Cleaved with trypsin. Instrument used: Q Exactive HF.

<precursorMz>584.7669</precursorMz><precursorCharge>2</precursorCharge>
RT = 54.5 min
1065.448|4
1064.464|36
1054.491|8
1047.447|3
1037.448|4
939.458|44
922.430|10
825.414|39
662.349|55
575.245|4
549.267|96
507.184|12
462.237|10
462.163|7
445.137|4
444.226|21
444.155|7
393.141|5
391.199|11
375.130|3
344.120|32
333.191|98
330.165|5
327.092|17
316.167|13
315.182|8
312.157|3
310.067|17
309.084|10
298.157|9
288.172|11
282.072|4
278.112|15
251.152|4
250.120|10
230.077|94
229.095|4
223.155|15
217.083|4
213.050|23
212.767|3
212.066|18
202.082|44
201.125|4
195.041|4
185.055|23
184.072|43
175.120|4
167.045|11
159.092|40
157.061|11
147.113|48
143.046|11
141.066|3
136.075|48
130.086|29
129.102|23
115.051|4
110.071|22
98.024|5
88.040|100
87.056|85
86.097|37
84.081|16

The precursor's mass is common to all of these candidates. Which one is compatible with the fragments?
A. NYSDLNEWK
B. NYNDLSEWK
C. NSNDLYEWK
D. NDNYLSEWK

Answer: D

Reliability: 99%
Peaks accounted for: y1 (147.113); y2 (333.191); y3 (462.237); y4 (549.267); y5 (662.349); y6 (825.414); y7 (939.458); y8 (1054.491); b2 (230.077); b3 (344.120); b4 (507.184); y1-18 (129.102); y1-17 (130.086); y2-18 (315.182); y2-17 (316.167); y3-18 (444.226); y7-17 (922.430); y8-17 (1037.448); b2-18 (212.066); b2-17 (213.050); b3-17 (327.092); a1 (87.056); a2 (202.082); internal LS (201.125); internal SE (217.083); internal NY-28 (250.120); internal NY (278.112); internal LSE-18 (312.157); internal LSE (330.165); internal NYL (391.199); internal DNY (393.141); imm. K-17 (84.081); imm. L/I (86.097); imm. D (88.040); imm. Y (136.075); imm. W (159.092)